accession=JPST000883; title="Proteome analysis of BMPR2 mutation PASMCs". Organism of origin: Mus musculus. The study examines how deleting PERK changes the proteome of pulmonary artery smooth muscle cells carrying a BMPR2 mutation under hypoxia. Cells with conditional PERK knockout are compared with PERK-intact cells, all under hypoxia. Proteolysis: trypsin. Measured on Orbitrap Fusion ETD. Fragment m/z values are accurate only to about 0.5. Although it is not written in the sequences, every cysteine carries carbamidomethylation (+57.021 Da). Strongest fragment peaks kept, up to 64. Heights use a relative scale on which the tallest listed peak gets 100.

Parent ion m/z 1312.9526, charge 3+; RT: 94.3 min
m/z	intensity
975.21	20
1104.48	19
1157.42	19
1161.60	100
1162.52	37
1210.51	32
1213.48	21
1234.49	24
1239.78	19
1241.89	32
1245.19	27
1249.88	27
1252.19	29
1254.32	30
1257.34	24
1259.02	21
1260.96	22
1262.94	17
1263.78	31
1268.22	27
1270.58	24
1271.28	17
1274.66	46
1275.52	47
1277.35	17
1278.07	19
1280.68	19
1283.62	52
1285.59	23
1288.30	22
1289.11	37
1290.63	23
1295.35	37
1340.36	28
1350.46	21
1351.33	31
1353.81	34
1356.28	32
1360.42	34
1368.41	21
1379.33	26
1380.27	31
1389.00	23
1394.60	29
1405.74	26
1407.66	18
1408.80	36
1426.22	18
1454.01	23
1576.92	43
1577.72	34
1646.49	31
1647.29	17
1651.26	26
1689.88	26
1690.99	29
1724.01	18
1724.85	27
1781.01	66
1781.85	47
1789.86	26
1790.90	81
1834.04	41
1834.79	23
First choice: TYLLFFPNDEVMHQNLAYYTAMLGEEEASSISPR [0.90]
Modified residues: none; Formula: C177H262N42O56S2; Mass error: -0.7 ppm; Matched intensity: 22%; Bond coverage: 10 of 33; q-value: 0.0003; From protein: Prolyl 3-hydroxylase 1 (P3h1, Q3V1T4); Measured neutral mass: 3935.836 Da; Stretches of unproven order: T1-L4, P7-M12, H13-A21, E25-A28, S30-I31, S32-R34
Annotated peaks: y10+ 1104.48, y11+ 1161.60, y12+ 1274.66, y13+ 1405.74, y22++ 1234.49, y28++ 1576.92, y30++ 1724.01, b23++ 1389.00, b28++ 1646.49, b29++ 1689.88, b31++ 1789.86, y11+ isotope 1162.52